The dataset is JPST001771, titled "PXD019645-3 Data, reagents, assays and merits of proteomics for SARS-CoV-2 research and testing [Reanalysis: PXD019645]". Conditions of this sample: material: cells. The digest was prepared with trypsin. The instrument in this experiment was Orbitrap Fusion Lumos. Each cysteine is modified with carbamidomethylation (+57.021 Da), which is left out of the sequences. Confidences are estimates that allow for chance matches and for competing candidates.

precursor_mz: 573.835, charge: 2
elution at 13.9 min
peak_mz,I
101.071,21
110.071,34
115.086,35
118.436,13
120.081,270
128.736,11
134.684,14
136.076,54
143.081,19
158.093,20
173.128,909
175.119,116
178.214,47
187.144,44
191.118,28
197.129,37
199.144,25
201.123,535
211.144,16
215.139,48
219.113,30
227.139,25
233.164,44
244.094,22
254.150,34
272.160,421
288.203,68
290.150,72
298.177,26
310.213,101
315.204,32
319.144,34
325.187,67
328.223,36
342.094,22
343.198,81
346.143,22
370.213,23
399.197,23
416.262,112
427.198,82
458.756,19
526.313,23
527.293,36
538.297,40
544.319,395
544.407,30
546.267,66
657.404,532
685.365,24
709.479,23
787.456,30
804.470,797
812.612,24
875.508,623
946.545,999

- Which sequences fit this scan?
  SLAAFLQQLR (high)

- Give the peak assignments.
  Q immonium at 101.071, internal AA-CO at 115.086, F immonium at 120.081, internal AA at 143.081, y1-NH3 at 158.093, a2 at 173.128, y1 at 175.119, internal AF-CO at 191.118, b2 at 201.123, internal AF at 219.113, b3-H2O at 254.150, b3 at 272.160, y2 at 288.203, internal AAF at 290.150, a4 at 315.204, b4-H2O at 325.187, b4 at 343.198, y3 at 416.262, y4-NH3 at 527.293, y4 at 544.319, y5 at 657.404, y6 at 804.470, y7 at 875.508, y8 at 946.545

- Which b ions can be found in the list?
  b2, b3 and b4.

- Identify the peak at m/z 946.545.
  At m/z 946.545: y8, corresponding to the last 8 residues (AAFLQQLR), charge 1+.

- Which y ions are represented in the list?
  y1, y2, y3, y4, y5, y6, y7 and y8.